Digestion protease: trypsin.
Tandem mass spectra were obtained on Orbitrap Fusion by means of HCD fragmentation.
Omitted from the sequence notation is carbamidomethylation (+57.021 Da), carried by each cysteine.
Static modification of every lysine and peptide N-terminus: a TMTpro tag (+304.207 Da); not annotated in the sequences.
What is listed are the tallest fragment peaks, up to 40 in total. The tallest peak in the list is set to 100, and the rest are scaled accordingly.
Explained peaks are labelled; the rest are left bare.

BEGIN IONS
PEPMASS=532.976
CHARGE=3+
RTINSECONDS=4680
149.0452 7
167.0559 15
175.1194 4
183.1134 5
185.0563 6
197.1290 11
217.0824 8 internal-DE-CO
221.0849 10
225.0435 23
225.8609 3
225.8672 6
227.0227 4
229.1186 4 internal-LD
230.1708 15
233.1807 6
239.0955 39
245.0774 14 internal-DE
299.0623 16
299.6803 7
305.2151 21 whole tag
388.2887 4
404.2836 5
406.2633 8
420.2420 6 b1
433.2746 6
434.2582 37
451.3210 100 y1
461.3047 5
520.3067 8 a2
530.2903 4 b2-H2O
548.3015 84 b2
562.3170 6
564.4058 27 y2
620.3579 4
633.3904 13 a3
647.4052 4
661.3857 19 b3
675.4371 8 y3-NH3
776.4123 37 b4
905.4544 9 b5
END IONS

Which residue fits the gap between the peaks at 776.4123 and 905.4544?
That is a gap of 129.0421, so it matches glutamate (E) (residue mass 129.0426).

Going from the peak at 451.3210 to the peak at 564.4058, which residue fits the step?
The gap is 113.0848, which matches leucine or isoleucine (L/I), residue mass 113.0841.

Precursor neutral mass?
Multiplying (m/z − 1.00728) by 3 gives a neutral mass of 1595.906 Da.

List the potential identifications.
DQLDEQLK
Estimated confidence: 99%

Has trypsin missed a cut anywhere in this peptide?
It has none.